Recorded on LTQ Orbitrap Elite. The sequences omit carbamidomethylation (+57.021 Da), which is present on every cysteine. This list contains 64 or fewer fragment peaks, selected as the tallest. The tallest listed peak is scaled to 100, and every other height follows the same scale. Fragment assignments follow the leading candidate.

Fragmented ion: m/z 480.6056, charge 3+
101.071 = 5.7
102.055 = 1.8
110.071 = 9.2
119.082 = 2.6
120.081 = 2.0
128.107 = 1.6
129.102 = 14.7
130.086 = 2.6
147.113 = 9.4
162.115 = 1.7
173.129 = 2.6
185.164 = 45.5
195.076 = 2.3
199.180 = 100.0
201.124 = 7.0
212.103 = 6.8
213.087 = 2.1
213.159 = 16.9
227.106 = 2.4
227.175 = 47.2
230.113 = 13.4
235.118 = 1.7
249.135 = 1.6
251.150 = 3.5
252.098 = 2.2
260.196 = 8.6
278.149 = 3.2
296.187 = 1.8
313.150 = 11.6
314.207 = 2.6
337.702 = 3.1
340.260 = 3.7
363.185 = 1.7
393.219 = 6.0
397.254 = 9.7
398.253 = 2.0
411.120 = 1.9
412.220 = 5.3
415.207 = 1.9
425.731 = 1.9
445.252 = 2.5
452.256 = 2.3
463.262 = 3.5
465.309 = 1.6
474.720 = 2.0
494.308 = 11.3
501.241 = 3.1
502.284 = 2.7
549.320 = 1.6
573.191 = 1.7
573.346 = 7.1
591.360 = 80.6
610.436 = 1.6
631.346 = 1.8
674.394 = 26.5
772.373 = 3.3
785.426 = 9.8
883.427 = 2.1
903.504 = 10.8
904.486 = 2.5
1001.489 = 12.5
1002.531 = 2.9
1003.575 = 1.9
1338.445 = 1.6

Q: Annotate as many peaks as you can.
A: 147.11: y1, 260.20: y2, 397.25: y3, 494.31: y4, 591.36: y5, 296.19: y5(2+), 772.37: y6, 1001.49: y8, 501.24: y8(2+), 227.18: b2, 340.26: b3, 129.10: y1-H2O, 130.09: y1-NH3, 674.39: y6-H3PO4, 337.70: y6-H3PO4(2+), 903.50: y8-H3PO4, 452.26: y8-H3PO4(2+), 199.18: a2, 173.13: internal VT-CO, 185.16: internal IV-CO, 201.12: internal VT, 212.10: internal TQ-H2O, 213.16: internal IV, 230.11: internal TQ, 235.12: internal PH, 251.15: internal HL, 314.21: internal IVT, 411.12: internal TQT[Phospho], 445.25: internal PPHL, 101.07: imm(Q), 110.07: imm(H), 398.25: y3 iso1

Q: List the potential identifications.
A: IIIVTQT[Phospho]PPHLK
Confidence: confident, 99%

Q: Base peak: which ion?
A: For m/z 199.180, the assignment is a2: the first 2 residues (II), charge 1+, minus CO.

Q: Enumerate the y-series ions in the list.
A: y1, y2, y3, y4, y5, y6 and y8.